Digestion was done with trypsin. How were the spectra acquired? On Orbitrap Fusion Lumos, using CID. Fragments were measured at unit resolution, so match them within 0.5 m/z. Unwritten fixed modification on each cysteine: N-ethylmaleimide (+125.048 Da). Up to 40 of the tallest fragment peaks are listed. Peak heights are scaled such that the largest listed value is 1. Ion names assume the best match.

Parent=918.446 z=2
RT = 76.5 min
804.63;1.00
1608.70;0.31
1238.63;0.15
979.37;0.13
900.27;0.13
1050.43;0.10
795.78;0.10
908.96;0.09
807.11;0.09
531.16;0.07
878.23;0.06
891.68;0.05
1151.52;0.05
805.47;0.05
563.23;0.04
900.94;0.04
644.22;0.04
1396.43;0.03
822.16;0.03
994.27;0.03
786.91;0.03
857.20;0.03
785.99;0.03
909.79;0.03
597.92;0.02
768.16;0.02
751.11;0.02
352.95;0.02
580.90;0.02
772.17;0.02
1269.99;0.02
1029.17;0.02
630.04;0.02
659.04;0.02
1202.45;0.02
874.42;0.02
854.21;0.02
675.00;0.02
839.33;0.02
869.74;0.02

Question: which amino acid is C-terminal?
K, that is, lysine.

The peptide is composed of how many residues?
Number of residues: 17.

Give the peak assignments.
mz,ion
531.16,y4
644.22,y5
768.16,b8-18
795.78,y15-18^2+
804.63,y15^2+
807.11,y6
839.33,b9-18
857.20,b9
878.23,y7
908.96,prec-18^2+
979.37,y8
1029.17,b11
1050.43,y9
1151.52,y10
1238.63,y11
1396.43,y13
1608.70,y15

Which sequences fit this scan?
QVPDSASTATAYLCGVK (very high)

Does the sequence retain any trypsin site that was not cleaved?
Missed cleavages: none.